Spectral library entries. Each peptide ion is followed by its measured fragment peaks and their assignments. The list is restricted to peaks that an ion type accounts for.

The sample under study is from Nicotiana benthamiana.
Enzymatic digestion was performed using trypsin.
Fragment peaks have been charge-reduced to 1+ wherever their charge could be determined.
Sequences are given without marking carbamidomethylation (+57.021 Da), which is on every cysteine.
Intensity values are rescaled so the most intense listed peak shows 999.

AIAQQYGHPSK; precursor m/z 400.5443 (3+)
```text
> [101.071, 161] Q immonium
> [110.071, 654] H immonium
> [129.102, 557] y1-H2O+
> [130.086, 220] y1-NH3+
> [136.076, 231] Y immonium
> [147.113, 365] y1+
> [157.133, 999] a2+
> [167.118, 290] b2-H2O+
> [185.128, 207] b2+
> [331.198, 261] y3+
> [799.374, 158] y7-NH3+
> [816.397, 184] y7+
> [927.433, 277] y8-NH3+
> [1015.495, 123] y9+
```
Estimated probability: 0.99

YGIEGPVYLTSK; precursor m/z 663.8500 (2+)
```text
> [129.102, 91] y1-H2O+
> [136.076, 652] Y immonium
> [147.113, 60] y1+
> [221.092, 171] b2+
> [254.150, 999] int(GPV)
> [334.176, 63] b3+
> [335.193, 62] y3+
> [417.214, 129] int(GPVY)
> [448.275, 49] y4+
> [611.339, 85] y5+
> [807.460, 185] y7+
> [864.482, 433] y8+
> [974.494, 30] b9-H2O+
> [975.512, 82] y9-H2O+
> [993.524, 384] y9+
> [1089.576, 113] y10-NH3+
> [1106.607, 33] y10+
> [1163.629, 152] y11+
```
Estimated probability: 0.99

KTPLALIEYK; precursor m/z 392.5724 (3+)
```text
> [129.102, 636] y1-H2O+
> [130.086, 239] y1-NH3+
> [136.076, 303] Y immonium
> [147.113, 620] y1+
> [282.181, 462] int(PLA)
> [310.177, 936] y2+
> [327.203, 109] b3+
> [383.230, 130] int(TPLA)
> [395.264, 262] int(PLAL)
> [421.208, 568] y3-H2O+
> [439.219, 489] y3+
> [440.286, 310] b4+
> [493.314, 230] b5-H2O+
> [511.324, 491] b5+
> [552.302, 999] y4+
> [606.394, 129] b6-H2O+
> [624.408, 178] b6+
> [665.385, 435] y5+
> [736.424, 134] y6+
```
Estimated probability: 0.99